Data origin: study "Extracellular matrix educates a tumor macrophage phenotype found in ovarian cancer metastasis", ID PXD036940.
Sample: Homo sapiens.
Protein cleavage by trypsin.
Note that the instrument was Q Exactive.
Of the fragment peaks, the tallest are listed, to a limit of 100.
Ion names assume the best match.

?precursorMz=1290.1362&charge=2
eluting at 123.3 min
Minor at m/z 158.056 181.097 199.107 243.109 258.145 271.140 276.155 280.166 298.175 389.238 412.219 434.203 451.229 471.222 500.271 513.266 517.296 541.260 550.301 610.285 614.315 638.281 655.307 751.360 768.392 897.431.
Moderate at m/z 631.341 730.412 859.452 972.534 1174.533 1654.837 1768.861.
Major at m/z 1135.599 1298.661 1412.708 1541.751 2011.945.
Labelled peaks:
| m/z | ion |
|---|---|
| 276.155 | y2 |
| 389.238 | y3 |
| 517.296 | y4 |
| 631.341 | y5 |
| 730.412 | y6 |
| 859.452 | y7 |
| 972.534 | y8 |
| 1135.599 | y9 |
| 1298.661 | y10 |
| 1412.708 | y11 |
| 1541.751 | y12 |
| 1654.837 | y13 |
| 1768.861 | y14 |
| 2011.945 | y16 |
| 158.056 | b1 |
| 271.140 | b2 |
| 258.145 | y2-18 |
| 500.271 | y4-17 |
| 614.315 | y5-17 |
| 451.229 | b4-18 |
| 550.301 | b5-18 |
| 181.097 | int PT-18 |
| 199.107 | int PT |
| 243.109 | int NQ |
| 280.166 | int PTV-18 |
| 298.175 | int PTV |
| 412.219 | int PTVN |
| 471.222 | int NENL |
| 541.260 | int PTVNE |
| 655.307 | int PTVNEN |
Likeliest peptide: (carb)-NIPTVNENLENYYLEVNQLEK
ID confidence: 85%
Mods: carbamylation on the N-terminus
Formula: C113H175N29O40
Monoisotopic mass: 2578.2551 Da
Error: +1.1 ppm
Bonds covered: 16 of 20
Protein: Lumican (LUM, P51884)
Protein positions: 268-288
Neutral mass: 2578.258 Da